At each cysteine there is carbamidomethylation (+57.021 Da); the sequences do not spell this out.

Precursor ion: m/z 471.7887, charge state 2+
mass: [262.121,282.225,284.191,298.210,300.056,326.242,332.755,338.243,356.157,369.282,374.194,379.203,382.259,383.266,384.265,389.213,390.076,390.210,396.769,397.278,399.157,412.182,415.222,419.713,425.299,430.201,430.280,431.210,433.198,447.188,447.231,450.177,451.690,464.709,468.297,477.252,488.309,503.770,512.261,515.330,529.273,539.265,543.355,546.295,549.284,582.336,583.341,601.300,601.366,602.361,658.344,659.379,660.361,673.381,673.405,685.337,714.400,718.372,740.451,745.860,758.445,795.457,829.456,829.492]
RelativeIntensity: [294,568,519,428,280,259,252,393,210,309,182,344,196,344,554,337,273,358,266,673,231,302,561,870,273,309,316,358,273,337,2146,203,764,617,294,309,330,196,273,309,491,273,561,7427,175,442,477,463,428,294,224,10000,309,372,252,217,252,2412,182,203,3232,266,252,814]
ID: LAVLVGSQR
Certainty: 99%
Close rivals: none in contention
Modified residues: none | Molecular formula: C41H75N13O12 | Precursor error: -3.1 ppm | Intensity explained: 57% | Backbone bonds with an ion: 6 of 8 | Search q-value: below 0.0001 | Organism: Caulobacter vibrioides | Precursor neutral mass: 941.563 Da | Specificity: one end was not made by the enzyme | Residues whose order the peaks leave open: S7-R9
Assignments:
284.191 b3
369.282 a4
390.210 y3
397.278 b4
430.201 y4-17
447.231 y4
529.273 y5-17
546.295 y5
659.379 y6
758.445 y7
829.492 y8

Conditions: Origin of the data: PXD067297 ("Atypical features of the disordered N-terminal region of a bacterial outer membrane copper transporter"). The sample was sourced from Caulobacter vibrioides NA1000. Sample details: strain: NA1000; medium: PYE. The peptides come from proteins digested with trypsin. MS/MS acquired on timsTOF Pro.